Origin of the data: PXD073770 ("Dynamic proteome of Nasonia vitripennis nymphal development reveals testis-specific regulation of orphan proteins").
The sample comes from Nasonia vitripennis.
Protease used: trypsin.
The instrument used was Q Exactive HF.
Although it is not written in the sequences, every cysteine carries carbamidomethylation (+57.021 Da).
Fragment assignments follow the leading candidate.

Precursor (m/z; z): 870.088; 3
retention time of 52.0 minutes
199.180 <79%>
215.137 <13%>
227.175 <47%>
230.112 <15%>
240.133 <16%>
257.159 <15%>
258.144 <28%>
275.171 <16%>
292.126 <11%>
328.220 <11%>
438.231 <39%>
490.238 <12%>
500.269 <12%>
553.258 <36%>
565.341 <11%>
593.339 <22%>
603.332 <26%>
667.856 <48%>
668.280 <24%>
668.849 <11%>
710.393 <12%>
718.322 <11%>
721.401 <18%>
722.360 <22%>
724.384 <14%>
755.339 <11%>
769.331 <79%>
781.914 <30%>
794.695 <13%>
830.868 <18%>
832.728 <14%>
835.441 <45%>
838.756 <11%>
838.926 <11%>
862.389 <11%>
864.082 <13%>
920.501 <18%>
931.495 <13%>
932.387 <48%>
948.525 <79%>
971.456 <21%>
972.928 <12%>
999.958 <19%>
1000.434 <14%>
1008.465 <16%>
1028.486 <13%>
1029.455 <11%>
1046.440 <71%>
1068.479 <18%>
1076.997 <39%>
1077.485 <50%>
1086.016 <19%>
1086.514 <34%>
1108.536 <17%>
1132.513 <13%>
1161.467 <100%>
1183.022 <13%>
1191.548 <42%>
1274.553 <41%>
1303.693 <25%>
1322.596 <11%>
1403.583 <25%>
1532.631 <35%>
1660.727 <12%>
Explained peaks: 275.171: y2 +QK | 438.231: y3 +Y | 553.258: y4 +D | 668.280: y5 +D | 769.331: y6 +T | 932.387: y7 +Y | 1046.440: y8 +N | 1161.467: y9 +D | 1274.553: y10 +I | 1403.583: y11 +E | 1532.631: y12 +E | 1660.727: y13 +K | 830.868: y13^2 | 1008.465: y16^2 +QNI | 1076.997: y17^2 +H | 1191.548: y19^2 +TQ | 794.695: y19^3 | 227.175: b2 +LL | 328.220: b3 +T | 593.339: b5 +QH | 721.401: b6 +Q | 835.441: b7 +N | 948.525: b8 +I | 603.332: b10^2 +KE | 667.856: b11^2 +E | 781.914: b13^2 +ID | 838.926: b14^2 +N | 1028.486: b17^2 +YTD | 1086.016: b18^2 +D | 257.159: y2-H2O | 258.144: y2-NH3 | 999.958: y16-NH3^2 | 1068.479: y17-NH3^2 | 1132.513: y18-NH3^2 | 1183.022: y19-NH3^2 | 931.495: b8-NH3 | 1077.485: b18-NH3^2 | 199.180: a2 | 565.341: a5 | 864.082: parent-H2O^3 | 215.137: int. LT | 230.112: int. TQ | 292.126: int. YQ | 500.269: int. IKEE | 1086.514: b18^2 M+1
Possible peptides: {"LLTQHQNIKEEIDNYTDDYQK": 0.99}
Formula: C113H174N30O41 | Calculated mass: 2607.2453 Da | Cleavages seen: 18 of 20 | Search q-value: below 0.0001 | Precursor neutral mass: 2607.242 Da